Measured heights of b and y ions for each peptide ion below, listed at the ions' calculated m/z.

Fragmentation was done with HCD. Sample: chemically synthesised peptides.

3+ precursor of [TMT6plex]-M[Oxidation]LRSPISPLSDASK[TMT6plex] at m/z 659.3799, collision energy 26
(323.699,50) b3++
(367.215,80) b4++
(368.706,20) y5++
(376.276,210) y1
(377.206,30) b1
(463.308,370) y2
(472.283,130) b6++
(473.774,360) y7++
(515.799,210) b7++
(517.290,140) y8++
(534.345,719) y3
(564.326,50) b8++
(620.868,480) b9++
(622.358,30) y10++
(649.372,639) y4
(664.384,250) b10++
(721.897,999) b11++
(736.404,539) y5
(743.925,50) y12++
(757.416,270) b12++
(800.467,110) y13++
(800.932,140) b13++
(849.488,110) y6
(943.560,70) b6
(946.541,210) y7
(1030.592,150) b7
(1033.573,70) y8
(1243.710,50) y10

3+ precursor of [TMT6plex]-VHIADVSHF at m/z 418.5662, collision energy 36
(166.086,100) y1
(233.652,120) b2++
(290.194,50) b3++
(303.145,210) y2
(325.713,70) b4++
(329.239,689) b1
(383.226,300) b5++
(390.177,90) y3
(466.298,999) b2
(476.277,20) b7++
(489.246,50) y4
(579.382,50) b3
(604.273,50) y5
(650.419,30) b4
(675.310,80) y6
(765.446,160) b5

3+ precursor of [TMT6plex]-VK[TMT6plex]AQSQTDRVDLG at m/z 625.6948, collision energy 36
(189.123,156) y2
(329.239,593) b1
(343.752,250) b2++
(379.270,219) b3++
(443.300,812) b4++
(486.816,343) b5++
(550.845,468) b6++
(559.320,937) y5
(601.369,375) b7++
(658.882,999) b8++
(773.923,500) y12++
(775.394,187) y7
(843.981,94) b11++
(990.485,281) y9
(1118.544,125) y10
(1189.581,125) y11

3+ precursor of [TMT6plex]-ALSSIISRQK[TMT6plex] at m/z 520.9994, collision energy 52
(301.207,769) b1
(376.276,460) y1
(414.291,529) b2
(501.323,799) b3
(504.334,270) y2
(529.332,20) b8++
(588.355,999) b4
(701.440,190) b5
(747.467,30) y4
(814.524,30) b6
(901.556,40) b7
(1147.700,40) y8

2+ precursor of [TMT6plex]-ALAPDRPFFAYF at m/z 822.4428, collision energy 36
(166.086,50) y1
(301.207,839) b1
(329.150,250) y2
(414.291,649) b2
(427.258,220) b6++
(485.328,999) b3
(549.319,70) b8++
(622.853,120) b9++
(658.372,290) b10++
(697.408,470) b5
(739.903,300) b11++
(853.509,60) b6
(947.477,450) y7
(1159.557,300) y9
(1230.594,220) y10
(1343.678,220) y11

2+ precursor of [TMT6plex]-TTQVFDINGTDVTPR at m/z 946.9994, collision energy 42
(175.119,420) y1
(272.172,609) y2
(331.218,569) b1
(373.219,140) y3
(432.266,450) b2
(472.288,999) y4
(560.324,899) b3
(587.315,70) y5
(659.393,430) b4
(688.362,30) y6
(745.384,60) y7
(806.461,140) b5
(859.427,70) y8
(921.488,639) b6
(972.511,340) y9
(1034.572,60) b7
(1087.538,50) y10
(1148.615,20) b8
(1234.606,60) y11
(1333.675,40) y12
(1421.711,30) b11

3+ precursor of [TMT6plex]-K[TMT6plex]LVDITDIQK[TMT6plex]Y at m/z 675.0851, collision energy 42
(182.081,30) y1
(294.218,170) b1++
(350.760,160) b2++
(400.294,120) b3++
(457.807,999) b4++
(514.349,70) b5++
(539.339,180) y2
(564.873,50) b6++
(587.428,120) b1
(622.387,390) b7++
(667.398,130) y3
(678.929,30) b8++
(700.512,70) b2
(742.958,30) b9++
(780.482,110) y4
(799.581,40) b3
(895.509,60) y5
(914.608,140) b4
(996.556,70) y6
(1109.640,30) y7
(1224.667,20) y8
(1243.766,70) b7

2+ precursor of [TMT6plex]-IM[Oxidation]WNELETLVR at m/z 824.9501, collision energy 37
(175.119,999) y1
(274.187,100) y2
(343.254,969) b1
(387.271,110) y3
(488.319,609) y4
(490.290,170) b2
(617.362,80) y5
(676.369,50) b3
(730.446,340) y6
(790.412,70) b4
(859.488,120) y7
(919.455,270) b5
(973.531,240) y8
(1032.539,90) b6
(1159.611,350) y9
(1161.581,140) b7
(1262.629,70) b8
(1306.646,50) y10
(1375.713,30) b9
(1474.781,30) b10

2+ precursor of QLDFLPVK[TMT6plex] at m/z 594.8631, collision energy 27
(242.150,60) b2
(343.244,10) y4++
(357.177,70) b3
(376.276,70) y1
(475.344,20) y2
(504.245,110) b4
(572.397,999) y3
(617.329,80) b5
(685.481,100) y4
(832.549,40) y5
(947.576,80) y6

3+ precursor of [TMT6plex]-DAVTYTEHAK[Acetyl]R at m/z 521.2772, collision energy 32
(175.119,160) y1
(277.164,699) y4++
(341.685,130) y5++
(345.224,160) y2
(392.209,370) y6++
(416.262,609) y3
(473.741,260) y7++
(524.265,190) y8++
(553.320,999) y4
(573.785,320) b8++
(609.304,150) b9++
(616.350,919) b4
(682.363,589) y5
(694.356,80) b10++
(779.414,440) b5
(783.411,589) y6
(880.461,150) b6
(946.474,130) y7
(1009.504,300) b7
(1047.522,70) y8